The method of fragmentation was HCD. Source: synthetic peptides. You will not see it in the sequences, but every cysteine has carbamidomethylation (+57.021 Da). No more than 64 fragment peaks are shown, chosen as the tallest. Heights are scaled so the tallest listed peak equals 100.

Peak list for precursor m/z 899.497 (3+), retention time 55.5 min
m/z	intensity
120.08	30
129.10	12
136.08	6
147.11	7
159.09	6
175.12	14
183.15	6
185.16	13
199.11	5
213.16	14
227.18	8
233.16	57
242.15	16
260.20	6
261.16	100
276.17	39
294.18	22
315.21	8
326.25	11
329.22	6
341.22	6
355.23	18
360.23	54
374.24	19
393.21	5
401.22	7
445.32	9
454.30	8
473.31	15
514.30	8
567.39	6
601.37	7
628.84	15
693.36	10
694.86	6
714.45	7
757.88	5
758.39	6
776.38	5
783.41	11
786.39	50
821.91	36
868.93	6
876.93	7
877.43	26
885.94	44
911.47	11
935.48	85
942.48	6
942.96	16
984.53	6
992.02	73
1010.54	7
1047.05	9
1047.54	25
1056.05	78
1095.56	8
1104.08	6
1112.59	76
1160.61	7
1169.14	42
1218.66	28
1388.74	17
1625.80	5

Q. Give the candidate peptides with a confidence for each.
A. FLVILQLVQAGEETQVGAPARAETR [very high, 99%]

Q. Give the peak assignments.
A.
| m/z | ion |
|---|---|
| 120.08 | imm. F |
| 175.12 | y1 |
| 185.16 | LV-CO internal |
| 213.16 | LV internal |
| 227.18 | IL internal |
| 233.16 | a2 |
| 242.15 | LQ internal |
| 261.16 | b2 |
| 276.17 | y2 |
| 326.25 | LVI internal |
| 341.22 | QLV internal |
| 355.23 | ILQ internal |
| 360.23 | b3 |
| 445.32 | a4 |
| 454.30 | VILQ internal |
| 473.31 | b4 |
| 628.84 | y12^2 |
| 693.36 | y13^2 |
| 714.45 | b6 |
| 757.88 | y14^2 |
| 758.39 | y14^2+i |
| 783.41 | y7-NH3 |
| 786.39 | y15^2 |
| 821.91 | y16^2 |
| 876.93 | y17-H2O^2 |
| 877.43 | y17-NH3^2 |
| 885.94 | y17^2 |
| 911.47 | y9-NH3 |
| 935.48 | y18^2 |
| 992.02 | y19^2 |
| 1010.54 | y10-NH3 |
| 1047.05 | y20-H2O^2 |
| 1047.54 | y20-NH3^2 |
| 1056.05 | y20^2 |
| 1104.08 | y21-NH3^2 |
| 1112.59 | y21^2 |
| 1160.61 | y22-NH3^2 |
| 1169.14 | y22^2 |
| 1218.66 | y23^2 |
| 1625.80 | y16-NH3 |